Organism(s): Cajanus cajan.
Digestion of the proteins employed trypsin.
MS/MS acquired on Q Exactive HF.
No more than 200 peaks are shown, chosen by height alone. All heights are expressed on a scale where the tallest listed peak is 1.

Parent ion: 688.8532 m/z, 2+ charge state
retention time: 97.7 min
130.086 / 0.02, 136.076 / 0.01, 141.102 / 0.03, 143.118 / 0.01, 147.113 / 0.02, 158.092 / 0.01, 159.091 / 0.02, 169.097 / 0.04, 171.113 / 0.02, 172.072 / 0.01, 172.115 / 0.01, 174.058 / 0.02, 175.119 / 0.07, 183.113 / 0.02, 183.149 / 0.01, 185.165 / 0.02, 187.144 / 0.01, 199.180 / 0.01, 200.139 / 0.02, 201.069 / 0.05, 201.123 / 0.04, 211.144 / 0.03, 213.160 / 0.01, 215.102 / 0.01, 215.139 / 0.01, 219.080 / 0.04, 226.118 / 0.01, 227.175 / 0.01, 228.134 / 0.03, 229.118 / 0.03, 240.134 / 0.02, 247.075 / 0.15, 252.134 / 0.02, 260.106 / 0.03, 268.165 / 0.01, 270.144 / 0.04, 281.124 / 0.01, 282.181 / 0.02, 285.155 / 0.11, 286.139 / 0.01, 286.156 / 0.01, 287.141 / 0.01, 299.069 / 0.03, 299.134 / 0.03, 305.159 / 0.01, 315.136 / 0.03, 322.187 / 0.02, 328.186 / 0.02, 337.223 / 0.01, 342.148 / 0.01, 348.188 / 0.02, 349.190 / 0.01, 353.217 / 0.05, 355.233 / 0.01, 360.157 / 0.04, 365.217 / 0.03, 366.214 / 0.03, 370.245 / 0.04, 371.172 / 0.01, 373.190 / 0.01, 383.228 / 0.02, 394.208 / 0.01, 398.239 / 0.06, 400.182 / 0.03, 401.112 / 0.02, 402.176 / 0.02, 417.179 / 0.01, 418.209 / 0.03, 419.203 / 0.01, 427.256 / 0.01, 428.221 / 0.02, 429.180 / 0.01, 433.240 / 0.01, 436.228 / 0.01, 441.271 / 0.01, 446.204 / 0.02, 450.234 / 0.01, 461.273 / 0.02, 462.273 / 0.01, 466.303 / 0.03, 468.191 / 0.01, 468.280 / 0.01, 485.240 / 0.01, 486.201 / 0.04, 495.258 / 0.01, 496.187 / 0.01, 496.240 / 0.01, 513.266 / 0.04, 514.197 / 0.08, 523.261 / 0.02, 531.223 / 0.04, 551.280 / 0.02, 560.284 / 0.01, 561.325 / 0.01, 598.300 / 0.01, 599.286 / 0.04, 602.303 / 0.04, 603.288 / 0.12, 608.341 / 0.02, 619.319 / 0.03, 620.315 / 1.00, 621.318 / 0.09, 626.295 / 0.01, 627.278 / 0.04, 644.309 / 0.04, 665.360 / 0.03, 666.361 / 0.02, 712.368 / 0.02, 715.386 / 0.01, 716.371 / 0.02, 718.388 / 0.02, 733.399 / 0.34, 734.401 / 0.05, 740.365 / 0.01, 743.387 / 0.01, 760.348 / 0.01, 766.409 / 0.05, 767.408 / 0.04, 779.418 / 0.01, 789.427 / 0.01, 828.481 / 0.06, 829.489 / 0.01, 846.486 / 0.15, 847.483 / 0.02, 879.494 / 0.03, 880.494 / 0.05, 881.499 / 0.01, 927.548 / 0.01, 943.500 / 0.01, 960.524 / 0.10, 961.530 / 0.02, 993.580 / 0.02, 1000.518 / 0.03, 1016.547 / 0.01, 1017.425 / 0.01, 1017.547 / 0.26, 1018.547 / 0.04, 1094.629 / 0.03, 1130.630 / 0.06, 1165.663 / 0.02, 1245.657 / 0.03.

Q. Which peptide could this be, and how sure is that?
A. MDLGNLIPSNFR 99%

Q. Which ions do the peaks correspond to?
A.
143.118: int. LG-CO
158.092: y1-NH3
171.113: int. LG
172.072: int. GN
175.119: y1
183.149: int. IP-CO
199.180: int. LI-CO
200.139: int. NL-CO
201.123: int. DL-CO
211.144: int. IP
219.080: a2
227.175: int. LI
228.134: int. NL
229.118: int. DL
247.075: b2
281.124: int. PSN-H2O
285.155: int. LGN
286.139: int. DLG
286.156: int. LGN isotope
299.134: int. PSN
305.159: y2-NH3
322.187: y2
342.148: b3-H2O
360.157: b3
398.239: int. LGNL
400.182: int. DLGN
417.179: b4
419.203: y3-NH3
436.228: y3
446.204: int. PSNF
514.197: b5-NH3
523.261: y4
531.223: b5
602.303: y5-H2O
603.288: y5-NH3
620.315: y5
621.318: y5 isotope
626.295: b6-H2O
627.278: b6-NH3
644.309: b6
715.386: y6-H2O
716.371: y6-NH3
733.399: y6
734.401: y6 isotope
740.365: b7-NH3
846.486: y7
847.483: y7 isotope
943.500: y8-NH3
960.524: y8
961.530: y8 isotope
1000.518: y9-NH3
1017.547: y9
1018.547: y9 isotope
1130.630: y10
1245.657: y11

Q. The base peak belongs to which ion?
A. The identity of the m/z 620.315 peak is y5: the last 5 residues (PSNFR), charge 1+.

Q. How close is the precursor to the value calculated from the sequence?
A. The theoretical value, m/z 688.8532, yields a relative error of 0.0 ppm.